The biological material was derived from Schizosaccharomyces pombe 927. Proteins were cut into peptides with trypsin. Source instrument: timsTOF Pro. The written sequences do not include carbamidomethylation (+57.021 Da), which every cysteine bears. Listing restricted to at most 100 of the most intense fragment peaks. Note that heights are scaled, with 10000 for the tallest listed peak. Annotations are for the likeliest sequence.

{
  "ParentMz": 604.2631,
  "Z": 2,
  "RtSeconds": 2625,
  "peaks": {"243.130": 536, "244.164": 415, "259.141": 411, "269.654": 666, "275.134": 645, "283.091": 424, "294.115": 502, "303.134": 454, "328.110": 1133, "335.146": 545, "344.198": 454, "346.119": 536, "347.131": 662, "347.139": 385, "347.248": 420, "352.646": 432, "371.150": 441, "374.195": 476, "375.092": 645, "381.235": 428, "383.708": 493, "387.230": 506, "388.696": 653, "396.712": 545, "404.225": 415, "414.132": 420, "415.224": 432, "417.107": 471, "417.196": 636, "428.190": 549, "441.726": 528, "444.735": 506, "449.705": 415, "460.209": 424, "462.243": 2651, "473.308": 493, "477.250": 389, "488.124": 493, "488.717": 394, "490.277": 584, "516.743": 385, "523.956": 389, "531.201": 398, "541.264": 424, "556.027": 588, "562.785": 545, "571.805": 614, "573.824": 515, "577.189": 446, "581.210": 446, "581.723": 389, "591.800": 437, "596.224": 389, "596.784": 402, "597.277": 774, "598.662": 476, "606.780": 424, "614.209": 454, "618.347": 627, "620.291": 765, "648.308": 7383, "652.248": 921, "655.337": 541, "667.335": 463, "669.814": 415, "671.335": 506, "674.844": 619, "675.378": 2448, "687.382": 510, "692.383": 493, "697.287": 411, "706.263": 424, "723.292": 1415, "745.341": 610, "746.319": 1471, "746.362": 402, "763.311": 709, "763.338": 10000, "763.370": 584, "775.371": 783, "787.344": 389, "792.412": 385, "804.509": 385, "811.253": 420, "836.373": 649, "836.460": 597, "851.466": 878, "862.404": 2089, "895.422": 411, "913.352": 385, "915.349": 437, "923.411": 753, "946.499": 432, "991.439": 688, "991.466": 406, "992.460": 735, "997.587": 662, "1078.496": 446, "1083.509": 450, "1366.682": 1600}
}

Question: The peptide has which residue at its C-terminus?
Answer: Arginine (R).

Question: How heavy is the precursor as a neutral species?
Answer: 1206.512 Da, the result of (m/z minus 1.00728) times 2.

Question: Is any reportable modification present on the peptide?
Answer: No, there is none to report.

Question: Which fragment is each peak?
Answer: 259.14: y2-NH3 | 328.11: b3-H2O | 346.12: b3 | 462.24: y3 | 648.31: y5 | 745.34: y6-H2O | 746.32: y6-NH3 | 763.34: y6 | 862.40: y7 | 991.44: y8 | 1078.50: y9

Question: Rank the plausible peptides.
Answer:
  ESEVDGEWTR (0.99)

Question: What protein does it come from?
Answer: Lap-Emerin-Man domain protein 2 (lem2, Q10109), residues 652 to 661.